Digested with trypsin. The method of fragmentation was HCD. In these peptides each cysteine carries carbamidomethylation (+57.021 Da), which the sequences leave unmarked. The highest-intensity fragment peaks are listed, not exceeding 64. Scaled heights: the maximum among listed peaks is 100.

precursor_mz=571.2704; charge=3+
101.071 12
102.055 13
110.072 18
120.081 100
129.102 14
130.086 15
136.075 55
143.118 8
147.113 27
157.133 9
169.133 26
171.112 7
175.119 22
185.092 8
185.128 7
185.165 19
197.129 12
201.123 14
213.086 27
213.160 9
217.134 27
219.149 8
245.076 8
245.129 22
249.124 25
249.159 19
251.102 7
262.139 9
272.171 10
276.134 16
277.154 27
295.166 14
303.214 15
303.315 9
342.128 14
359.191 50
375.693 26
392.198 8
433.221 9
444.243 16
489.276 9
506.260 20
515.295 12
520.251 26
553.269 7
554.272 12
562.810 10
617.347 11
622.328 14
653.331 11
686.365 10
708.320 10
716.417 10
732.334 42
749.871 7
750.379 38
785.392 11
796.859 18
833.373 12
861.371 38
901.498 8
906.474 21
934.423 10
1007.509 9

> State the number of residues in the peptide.
Length: 14 residues.

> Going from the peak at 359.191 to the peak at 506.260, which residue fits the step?
Spacing 147.069 -> phenylalanine (F), residue mass 147.068.

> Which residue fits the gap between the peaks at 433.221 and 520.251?
A difference of 87.030 is observed; it matches serine (S), residue mass 87.032.

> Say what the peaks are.
y1 147.113
y2 262.139
y3 359.191
y4 506.260
y5 653.331
y6 750.379
y6^2 375.693
b3 433.221
b4 520.251
b6 732.334
b7 861.371
y1-18 129.102
y1-17 130.086
a7 833.373
internal PDE 342.128
internal PFF 392.198
Imm-E 102.055
Imm-F 120.081

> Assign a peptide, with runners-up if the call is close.
1. RFESPDETPFFPDK - 99%

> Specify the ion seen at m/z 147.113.
The identity of the m/z 147.113 peak is y1: the last residue (K), charge 1+.

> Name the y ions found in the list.
y1, y2, y3, y4, y5 and y6.

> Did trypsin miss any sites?
Cleavage did not occur after R1; the total is 1.

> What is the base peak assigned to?
The ion at m/z 120.081 is Imm-F, corresponding to the immonium ion of phenylalanine.